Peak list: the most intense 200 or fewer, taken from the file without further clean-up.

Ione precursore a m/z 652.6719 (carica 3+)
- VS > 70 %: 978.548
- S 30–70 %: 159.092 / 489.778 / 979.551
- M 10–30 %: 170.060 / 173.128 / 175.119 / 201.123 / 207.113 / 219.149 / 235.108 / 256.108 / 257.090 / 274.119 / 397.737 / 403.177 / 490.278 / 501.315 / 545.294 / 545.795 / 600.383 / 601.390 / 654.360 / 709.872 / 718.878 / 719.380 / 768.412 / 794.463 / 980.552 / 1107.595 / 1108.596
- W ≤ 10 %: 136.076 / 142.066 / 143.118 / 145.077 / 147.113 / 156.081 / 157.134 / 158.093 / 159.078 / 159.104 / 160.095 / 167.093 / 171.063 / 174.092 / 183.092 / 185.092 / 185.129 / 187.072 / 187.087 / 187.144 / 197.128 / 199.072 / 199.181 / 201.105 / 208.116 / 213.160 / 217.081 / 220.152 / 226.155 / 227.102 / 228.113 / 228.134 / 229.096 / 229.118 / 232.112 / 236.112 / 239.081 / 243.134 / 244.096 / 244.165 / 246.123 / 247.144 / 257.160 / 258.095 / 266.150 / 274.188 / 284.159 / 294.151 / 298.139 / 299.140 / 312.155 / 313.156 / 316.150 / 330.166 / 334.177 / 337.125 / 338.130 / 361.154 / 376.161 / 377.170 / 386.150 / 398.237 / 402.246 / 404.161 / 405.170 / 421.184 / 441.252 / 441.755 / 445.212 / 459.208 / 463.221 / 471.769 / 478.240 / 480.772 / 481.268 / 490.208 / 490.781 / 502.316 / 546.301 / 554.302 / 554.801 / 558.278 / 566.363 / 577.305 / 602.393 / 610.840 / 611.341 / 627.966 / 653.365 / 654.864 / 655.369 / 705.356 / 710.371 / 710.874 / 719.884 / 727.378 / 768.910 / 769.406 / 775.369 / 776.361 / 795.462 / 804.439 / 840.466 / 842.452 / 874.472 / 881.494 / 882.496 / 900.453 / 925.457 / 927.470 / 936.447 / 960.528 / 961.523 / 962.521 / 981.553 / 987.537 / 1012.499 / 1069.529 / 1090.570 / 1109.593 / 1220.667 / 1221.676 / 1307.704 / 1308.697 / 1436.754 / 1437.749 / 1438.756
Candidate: WSFVESLEPSH(+57.02)VVQVR 90%
Mods: carbamidomethylation on H11 | Error: +1.9 ppm | Bond coverage: 14 of 15 | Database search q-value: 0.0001 | Protein match: Large ribosomal subunit protein mL45 (MRPL45, Q9BRJ2) | Protein positions: 183-198 | Measured neutral mass: 1954.994 Da
Peak annotations: 158.093 y1-17 | 159.092 Imm-W | 160.095 Imm-W 13C | 173.128 internal SL-28 | 175.119 y1 | 185.092 internal PS | 199.072 internal ES-18 | 201.123 internal SL | 207.113 internal SF-28 | 208.116 internal SF-28 13C | 217.081 internal ES | 219.149 internal FV-28 | 220.152 internal FV-28 13C | 227.102 internal EP | 228.134 internal VQ | 229.118 internal VE | 235.108 internal SF | 236.112 internal SF 13C | 243.134 internal LE | 246.123 a2 | 247.144 internal FV | 256.108 b2-18 | 257.160 y2-17 | 274.119 b2 | 274.188 y2 | 298.139 internal VES-18 | 299.140 internal VES-18 13C | 312.155 internal ESL-18 | 313.156 internal ESL-18 13C | 316.150 internal VES | 330.166 internal ESL | 334.177 internal SFV | 397.737 y6^2 | 398.237 y6^2 13C | 402.246 y3 | 403.177 b3-18 | 421.184 b3 | 441.252 y7^2 | 441.755 y7^2 13C | 459.208 internal ESLE | 463.221 internal SFVE | 478.240 internal PSH(+57.02)V | 480.772 y8-18^2 | 489.778 y8^2 | 490.278 y8^2 13C | 490.781 y8^2 13C2 | 501.315 y4 | 502.316 y4 13C | 545.294 y9-18^2 | 545.795 y9-18^2 13C | 546.301 y9-18^2 13C2 | 554.302 y9^2 | 554.801 y9^2 13C | 600.383 y5 | 601.390 y5 13C | 602.393 y5 13C2 | 610.840 y10^2 | 654.360 y11^2 | 654.864 y11^2 13C | 655.369 y11^2 13C2 | 709.872 y12-18^2 | 710.371 y12-18^2 13C | 710.874 y12-18^2 13C2 | 718.878 y12^2 | 719.380 y12^2 13C | 719.884 y12^2 13C2 | 768.412 y13^2 | 768.910 y13^2 13C | 769.406 y13^2 13C2 | 794.463 y6 | 795.462 y6 13C | 881.494 y7 | 882.496 y7 13C | 960.528 y8-18 | 961.523 y8-17 | 962.521 y8-17 13C | 978.548 y8 | 979.551 y8 13C | 980.552 y8 13C2 | 981.553 y8 13C3 | 1090.570 y9-17 | 1107.595 y9 | 1108.596 y9 13C | 1109.593 y9 13C2 | 1220.667 y10 | 1221.676 y10 13C | 1307.704 y11 | 1308.697 y11 13C | 1436.754 y12 | 1437.749 y12 13C | 1438.756 y12 13C2

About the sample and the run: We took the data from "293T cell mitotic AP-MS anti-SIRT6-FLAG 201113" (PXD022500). Sample: Homo sapiens. Recorded for this sample: strain: HEK293T; material: cells; treatment: paclitaxel (mitotic arrest); time: mitosis; medium: DMEM with 10% fetal bovine serum; extract: anti-FLAG immunoprecipitation, in-gel digest. Protease: trypsin. The peptide ions were fragmented by HCD; the mass spectrometer was Q Exactive HF.